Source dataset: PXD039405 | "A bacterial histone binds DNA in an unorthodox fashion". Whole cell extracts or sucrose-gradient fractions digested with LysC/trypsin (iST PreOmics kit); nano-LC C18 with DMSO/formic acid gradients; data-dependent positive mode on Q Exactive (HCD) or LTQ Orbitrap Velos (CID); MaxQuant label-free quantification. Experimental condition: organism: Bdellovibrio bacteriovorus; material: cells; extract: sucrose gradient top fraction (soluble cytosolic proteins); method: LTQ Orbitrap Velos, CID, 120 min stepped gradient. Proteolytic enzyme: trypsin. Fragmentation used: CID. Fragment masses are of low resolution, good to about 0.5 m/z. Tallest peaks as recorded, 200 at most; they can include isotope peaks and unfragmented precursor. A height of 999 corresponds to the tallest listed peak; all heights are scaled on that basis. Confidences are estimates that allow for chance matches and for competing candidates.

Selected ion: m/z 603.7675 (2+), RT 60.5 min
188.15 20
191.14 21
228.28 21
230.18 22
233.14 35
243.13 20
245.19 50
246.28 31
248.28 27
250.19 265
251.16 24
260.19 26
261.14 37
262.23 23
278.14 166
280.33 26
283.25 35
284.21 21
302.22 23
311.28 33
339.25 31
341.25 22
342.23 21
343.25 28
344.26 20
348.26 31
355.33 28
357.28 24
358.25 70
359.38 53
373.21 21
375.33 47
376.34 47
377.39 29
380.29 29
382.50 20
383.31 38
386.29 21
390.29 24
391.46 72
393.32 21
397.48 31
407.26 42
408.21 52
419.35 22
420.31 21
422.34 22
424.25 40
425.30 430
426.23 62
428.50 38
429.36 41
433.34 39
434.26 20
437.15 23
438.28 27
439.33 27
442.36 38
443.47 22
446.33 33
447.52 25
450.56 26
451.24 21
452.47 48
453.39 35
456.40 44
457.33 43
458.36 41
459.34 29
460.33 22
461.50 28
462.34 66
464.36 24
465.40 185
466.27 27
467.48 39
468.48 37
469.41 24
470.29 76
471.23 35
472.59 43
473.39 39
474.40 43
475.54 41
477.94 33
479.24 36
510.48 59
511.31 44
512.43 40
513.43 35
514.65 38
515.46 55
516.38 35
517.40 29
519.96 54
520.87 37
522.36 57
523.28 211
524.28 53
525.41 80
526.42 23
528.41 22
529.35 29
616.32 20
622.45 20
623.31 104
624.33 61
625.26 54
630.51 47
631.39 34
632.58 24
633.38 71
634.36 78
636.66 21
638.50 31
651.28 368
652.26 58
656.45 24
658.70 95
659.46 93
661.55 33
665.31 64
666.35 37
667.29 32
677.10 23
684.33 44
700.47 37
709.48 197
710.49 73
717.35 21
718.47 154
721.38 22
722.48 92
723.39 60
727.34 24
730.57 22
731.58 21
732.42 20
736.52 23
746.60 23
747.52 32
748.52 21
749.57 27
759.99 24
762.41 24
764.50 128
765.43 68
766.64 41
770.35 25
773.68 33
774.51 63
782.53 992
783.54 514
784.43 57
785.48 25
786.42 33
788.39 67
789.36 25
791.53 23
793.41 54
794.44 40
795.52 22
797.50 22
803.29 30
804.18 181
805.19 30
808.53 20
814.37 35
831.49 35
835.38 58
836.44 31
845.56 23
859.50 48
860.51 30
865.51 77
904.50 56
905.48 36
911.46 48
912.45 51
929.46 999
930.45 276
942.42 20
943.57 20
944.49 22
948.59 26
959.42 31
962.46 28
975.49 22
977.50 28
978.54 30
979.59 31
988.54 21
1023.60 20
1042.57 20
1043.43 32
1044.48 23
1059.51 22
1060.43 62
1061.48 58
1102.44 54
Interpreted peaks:
y2 +TK: 248.28
y3 +Q: 376.34
y4 +M(+15.99): 523.28
y5 +Q: 651.28
y6 +M: 782.53
y7 +F: 929.46
y7++: 465.40
b2 +NY: 278.14
b3 +F: 425.30
b5 +MQ: 684.33
b7 +M(+15.99)Q: 959.42
b8 +T: 1060.43
b2-NH3: 261.14
b3-NH3: 408.21
b7-NH3: 942.42
b8-NH3: 1043.43
a2: 250.19
b3 isotope: 426.23
y4 isotope: 524.28
y5 isotope: 652.26
y6 isotope: 783.54
y7 isotope: 930.45
b8-NH3 isotope: 1044.48
Candidate sequences:
- NYFMQM(+15.99)QTK (99%)
Chemical formula: C52H79N13O16S2; Intensity explained: 42%; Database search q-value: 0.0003; Protein match: HTH cro/C1-type domain-containing protein (Bd1885, Q6MLW8); Location: 189-197; Taxon: Bdellovibrio bacteriovorus; Order not shown by the fragments: N1-Y2